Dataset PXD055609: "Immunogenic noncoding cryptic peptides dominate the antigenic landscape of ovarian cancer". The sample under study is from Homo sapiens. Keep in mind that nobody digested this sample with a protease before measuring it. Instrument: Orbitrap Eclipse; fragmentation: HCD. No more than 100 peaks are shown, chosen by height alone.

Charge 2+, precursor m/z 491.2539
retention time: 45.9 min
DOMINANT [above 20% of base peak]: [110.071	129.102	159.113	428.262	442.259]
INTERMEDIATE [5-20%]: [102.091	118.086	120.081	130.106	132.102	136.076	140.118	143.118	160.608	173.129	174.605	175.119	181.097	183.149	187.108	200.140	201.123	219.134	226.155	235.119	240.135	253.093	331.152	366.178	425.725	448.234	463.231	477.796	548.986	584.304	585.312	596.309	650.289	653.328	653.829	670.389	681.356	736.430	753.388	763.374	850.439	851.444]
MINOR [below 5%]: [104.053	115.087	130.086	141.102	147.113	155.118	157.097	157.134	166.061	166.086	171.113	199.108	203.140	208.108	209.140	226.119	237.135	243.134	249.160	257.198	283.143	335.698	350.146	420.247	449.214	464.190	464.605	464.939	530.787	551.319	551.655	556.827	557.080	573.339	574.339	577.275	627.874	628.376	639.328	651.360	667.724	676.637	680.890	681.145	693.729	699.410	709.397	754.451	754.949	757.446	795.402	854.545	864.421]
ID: SVNPHDITV (99%)
Formula: C42H68N12O15
Precursor error: +0.5 ppm
Protein: Protein mono-ADP-ribosyltransferase PARP9 (PARP9, Q8IXQ6)
Location: 337-345
Taxon: Homo sapiens
Annotated peaks: 110.071 imm. H, 118.086 y1, 159.113 a2, 187.108 b2, 201.123 y2-H2O, 219.134 y2, 283.143 b3-H2O, 350.146 PHD internal, 366.178 HDI internal, 448.234 VNPH internal, 463.231 PHDI internal, 464.190 NPHD internal, 584.304 y5, 585.312 y5+i, 650.289 b6, 681.356 y6, 763.374 b7, 795.402 y7, 864.421 b8